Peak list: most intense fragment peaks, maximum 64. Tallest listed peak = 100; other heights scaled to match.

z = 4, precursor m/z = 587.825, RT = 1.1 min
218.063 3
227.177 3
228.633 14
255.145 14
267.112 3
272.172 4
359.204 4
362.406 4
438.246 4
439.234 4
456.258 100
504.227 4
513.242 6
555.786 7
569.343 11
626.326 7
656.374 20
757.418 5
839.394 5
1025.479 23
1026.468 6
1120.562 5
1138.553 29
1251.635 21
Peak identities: y4 456.258, b10 1138.553, b9 1025.479, b11 1251.635, y6 656.374, y4^2 228.633, y2-17 255.145, y5 569.343, b11^2 626.326, b9^2 513.242, y7 757.418, b8 839.394, b10-18 1120.562, y4-18 438.246, y3 359.204, y2 272.172, b9-18^2 504.227, y4-17 439.234, internal-II 227.177
First choice: IGSESLHDWIILLNTSIPSPR
Estimated probability: 99%
Formula: C106H170N28O32
Bonds covered: 10 of 20
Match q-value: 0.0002
Source protein: Leucine-rich repeat-containing protein (DDB_G0293920, Q54B43)
Location: 343-363
Protein's organism: Dictyostelium discoideum

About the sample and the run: Organism: Dictyostelium discoideum. Proteins were proteolysed with trypsin. Spectra were acquired by HCD fragmentation; the instrument was Q Exactive.